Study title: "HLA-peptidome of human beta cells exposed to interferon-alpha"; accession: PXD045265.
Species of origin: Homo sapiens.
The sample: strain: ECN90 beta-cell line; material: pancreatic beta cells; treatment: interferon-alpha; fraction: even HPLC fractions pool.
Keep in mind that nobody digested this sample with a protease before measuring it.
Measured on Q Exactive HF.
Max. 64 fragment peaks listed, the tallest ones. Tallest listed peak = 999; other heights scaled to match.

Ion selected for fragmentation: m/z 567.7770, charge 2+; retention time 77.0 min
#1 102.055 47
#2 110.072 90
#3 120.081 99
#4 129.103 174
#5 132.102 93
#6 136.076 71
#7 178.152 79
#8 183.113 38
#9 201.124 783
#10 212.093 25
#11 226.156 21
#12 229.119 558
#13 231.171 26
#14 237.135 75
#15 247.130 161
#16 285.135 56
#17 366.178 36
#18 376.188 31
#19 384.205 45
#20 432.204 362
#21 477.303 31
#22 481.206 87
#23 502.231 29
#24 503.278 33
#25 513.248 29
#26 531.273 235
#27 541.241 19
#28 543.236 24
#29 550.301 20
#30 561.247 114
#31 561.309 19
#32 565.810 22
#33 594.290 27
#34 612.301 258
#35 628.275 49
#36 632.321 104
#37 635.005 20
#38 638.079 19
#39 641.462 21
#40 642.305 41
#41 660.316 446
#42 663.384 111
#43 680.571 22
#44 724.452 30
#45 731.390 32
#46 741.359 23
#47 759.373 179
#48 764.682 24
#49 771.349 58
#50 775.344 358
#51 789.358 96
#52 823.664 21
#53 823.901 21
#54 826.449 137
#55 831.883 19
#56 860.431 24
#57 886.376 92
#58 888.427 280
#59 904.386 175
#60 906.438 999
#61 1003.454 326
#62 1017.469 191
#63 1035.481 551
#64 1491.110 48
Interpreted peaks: 132.102 y1 | 247.130 y2 | 612.301 y5 | 906.438 y7 | 1035.481 y8 | 229.119 b2 | 376.188 b3 | 660.316 b5 | 888.427 b7 | 1003.454 b8 | 502.231 b8(2+) | 594.290 y5-H2O | 1017.469 y8-H2O | 642.305 b5-H2O | 201.124 a2 | 632.321 a5 | 860.431 a7 | 237.135 HV internal | 285.135 FH internal | 366.178 HVE internal | 384.205 FHV internal | 432.204 FFH internal | 481.206 HVED internal | 513.248 FHVE internal | 531.273 FFHV internal | 561.247 EFFH internal | 102.055 E immonium | 110.072 H immonium | 120.081 F immonium
Putative peptide: VEFFHVEDL
Reliability: high
Mods: none
Molecular formula: C54H75N11O16
Precursor error: +0.1 ppm
Protein's organism: Homo sapiens
Neutral mass: 1133.539 Da
Residues whose order the peaks leave open: V6-E7